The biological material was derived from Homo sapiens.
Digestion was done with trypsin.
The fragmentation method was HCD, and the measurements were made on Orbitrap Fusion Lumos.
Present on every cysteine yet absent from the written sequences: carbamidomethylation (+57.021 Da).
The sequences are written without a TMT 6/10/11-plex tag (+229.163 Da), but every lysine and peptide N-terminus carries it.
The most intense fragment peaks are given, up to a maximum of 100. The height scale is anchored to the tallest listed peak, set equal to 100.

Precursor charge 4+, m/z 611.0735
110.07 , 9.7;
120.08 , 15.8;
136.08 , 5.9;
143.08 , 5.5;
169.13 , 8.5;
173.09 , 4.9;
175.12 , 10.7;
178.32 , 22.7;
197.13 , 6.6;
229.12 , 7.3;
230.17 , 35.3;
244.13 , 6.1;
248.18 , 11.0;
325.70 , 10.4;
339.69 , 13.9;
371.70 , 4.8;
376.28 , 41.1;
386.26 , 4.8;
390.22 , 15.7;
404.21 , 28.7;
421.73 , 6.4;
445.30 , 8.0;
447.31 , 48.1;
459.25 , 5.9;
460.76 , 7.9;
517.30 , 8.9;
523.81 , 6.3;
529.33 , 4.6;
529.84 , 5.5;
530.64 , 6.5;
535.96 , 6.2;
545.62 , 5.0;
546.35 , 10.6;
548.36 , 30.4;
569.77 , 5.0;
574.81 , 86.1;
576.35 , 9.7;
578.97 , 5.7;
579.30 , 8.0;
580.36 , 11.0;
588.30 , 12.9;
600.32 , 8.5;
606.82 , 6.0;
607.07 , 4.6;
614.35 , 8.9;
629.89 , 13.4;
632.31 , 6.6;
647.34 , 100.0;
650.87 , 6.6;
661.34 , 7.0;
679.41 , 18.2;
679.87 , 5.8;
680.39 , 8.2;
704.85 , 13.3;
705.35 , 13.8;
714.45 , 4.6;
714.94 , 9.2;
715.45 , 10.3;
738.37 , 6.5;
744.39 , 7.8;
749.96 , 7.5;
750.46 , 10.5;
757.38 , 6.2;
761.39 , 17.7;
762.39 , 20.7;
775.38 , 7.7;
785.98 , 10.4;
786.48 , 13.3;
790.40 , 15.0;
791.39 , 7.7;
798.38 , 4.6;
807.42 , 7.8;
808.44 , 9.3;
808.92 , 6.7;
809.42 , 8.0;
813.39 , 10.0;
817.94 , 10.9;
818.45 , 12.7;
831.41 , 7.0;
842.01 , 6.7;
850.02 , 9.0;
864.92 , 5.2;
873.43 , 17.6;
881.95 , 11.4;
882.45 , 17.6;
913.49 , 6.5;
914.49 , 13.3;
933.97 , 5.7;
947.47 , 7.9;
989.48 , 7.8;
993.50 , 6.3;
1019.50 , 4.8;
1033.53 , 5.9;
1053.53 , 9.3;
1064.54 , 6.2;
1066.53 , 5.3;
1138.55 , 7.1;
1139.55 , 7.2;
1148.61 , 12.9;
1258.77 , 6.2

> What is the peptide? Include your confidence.
RYEEILDAREEEMTAK [99%]

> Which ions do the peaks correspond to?
  136.08 Y immonium
  173.09 internal TA
  229.12 internal LD
  230.17 cleaved tag
  339.69 b3²⁺
  376.28 y1
  386.26 b1
  404.21 b4²⁺
  447.31 y2
  460.76 b5²⁺
  517.30 b6²⁺
  545.62 y12³⁺
  548.36 y3
  574.81 b7²⁺
  588.30 b12³⁺
  606.82 precursor-NH3⁴⁺
  607.07 precursor-NH3⁴⁺ iso1
  647.34 y9²⁺
  661.34 b3-NH3
  679.41 y4
  679.87 b9-NH3²⁺
  704.85 y10²⁺
  705.35 y10²⁺ iso1
  744.39 b10-NH3²⁺
  761.39 y11²⁺
  790.40 b4-NH3
  807.42 b4
  808.44 y5
  808.92 b11-NH3²⁺
  809.42 y12-NH3²⁺
  817.94 y12²⁺
  818.45 y12²⁺ iso1
  873.43 b12-NH3²⁺
  881.95 b12²⁺
  882.45 y13²⁺
  947.47 b13²⁺
  989.48 b14-NH3²⁺
  1019.50 y15-H2O²⁺
  1066.53 y7
  1148.61 b7

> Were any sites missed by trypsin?
2; cleavage was missed after R1 and R9.

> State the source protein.
Golgin subfamily A member 4 (GOLGA4, Q13439), residues 2058 to 2073.

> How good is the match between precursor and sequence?
Calculation gives m/z 611.0741, hence an error of -1.0 ppm.

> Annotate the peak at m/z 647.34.
What appears at m/z 647.34 is y9²⁺, namely the last 9 residues (AREEEMTAK), charge 2+.